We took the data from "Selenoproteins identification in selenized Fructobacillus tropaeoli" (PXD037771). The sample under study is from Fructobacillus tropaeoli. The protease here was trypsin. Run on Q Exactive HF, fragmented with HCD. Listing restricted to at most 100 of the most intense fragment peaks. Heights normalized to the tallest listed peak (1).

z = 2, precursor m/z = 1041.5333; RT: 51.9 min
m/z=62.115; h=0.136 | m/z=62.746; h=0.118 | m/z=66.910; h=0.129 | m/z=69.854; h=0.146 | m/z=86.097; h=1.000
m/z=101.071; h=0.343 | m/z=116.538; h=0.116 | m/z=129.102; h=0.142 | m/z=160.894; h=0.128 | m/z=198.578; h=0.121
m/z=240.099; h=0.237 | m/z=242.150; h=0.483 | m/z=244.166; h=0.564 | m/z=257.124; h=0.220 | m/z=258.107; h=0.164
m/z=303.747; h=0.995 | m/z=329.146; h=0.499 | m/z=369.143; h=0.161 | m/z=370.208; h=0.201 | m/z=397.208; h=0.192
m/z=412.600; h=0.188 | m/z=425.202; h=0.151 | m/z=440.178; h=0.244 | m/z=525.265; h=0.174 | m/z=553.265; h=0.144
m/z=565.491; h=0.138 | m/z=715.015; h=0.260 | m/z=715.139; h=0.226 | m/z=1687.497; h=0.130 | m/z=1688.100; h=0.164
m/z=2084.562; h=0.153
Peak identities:
m/z 244.166: y2 +PK
m/z 242.150: b2 +LQ
m/z 370.208: b3 +Q
m/z 129.102: y1-H2O
m/z 553.265: b5-NH3
m/z 329.146: int. QEA
m/z 397.208: int. APID
m/z 86.097: Imm-L/I
m/z 101.071: Imm-Q
First choice: LQQEALAPIDDVEVTTDPK
Chance of being right: 0.60